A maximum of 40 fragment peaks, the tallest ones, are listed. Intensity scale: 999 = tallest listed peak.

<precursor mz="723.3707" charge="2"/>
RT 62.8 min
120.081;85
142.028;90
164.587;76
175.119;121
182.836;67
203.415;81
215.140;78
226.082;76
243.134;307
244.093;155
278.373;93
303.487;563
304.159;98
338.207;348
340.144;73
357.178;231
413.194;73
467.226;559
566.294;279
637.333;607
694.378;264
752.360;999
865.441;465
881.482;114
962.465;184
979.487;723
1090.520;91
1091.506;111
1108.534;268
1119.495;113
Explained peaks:
m/z 175.119: y1
m/z 304.159: y2
m/z 467.226: y3
m/z 566.294: y4
m/z 637.333: y5
m/z 752.360: y6
m/z 865.441: y7
m/z 979.487: y8
m/z 1108.534: y9
m/z 338.207: b3
m/z 694.378: b6
m/z 1090.520: y9-H2O
m/z 1091.506: y9-NH3
m/z 215.140: internal-LE-CO
m/z 226.082: internal-EN-H2O
m/z 243.134: internal-LE
m/z 244.093: internal-EN
m/z 357.178: internal-LEN
Peptide matches:
* (pyro)-QILENLDAVYER - high
Modifications: cyclisation to pyroglutamate on the N-terminus
Chemical formula: C64H100N16O22
Theoretical neutral mass: 1444.7198 Da
Precursor mass error: +4.9 ppm
Intensity explained: 78%
Cleavages seen: 9 of 11
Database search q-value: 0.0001
Protein match: Copia protein (GIP, P04146)
Location: 79-90
Protein's organism: Drosophila melanogaster
Neutral mass: 1444.727 Da

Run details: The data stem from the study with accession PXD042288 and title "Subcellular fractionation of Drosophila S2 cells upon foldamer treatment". Origin (species): Drosophila melanogaster. Cells were separated with a subcellular protein fractionation kit with an adapted MNase step, then digested by iST with SP3. Peptides were run on nanoLC C18 with a 50-min gradient and DDA on a Q Exactive HF or Orbitrap Exploris 480. The sample: material: cultured cells; medium: Schneider's Drosophila medium; time: 48 h. Proteins were cut into peptides with trypsin. Measured on Q Exactive HF (HCD).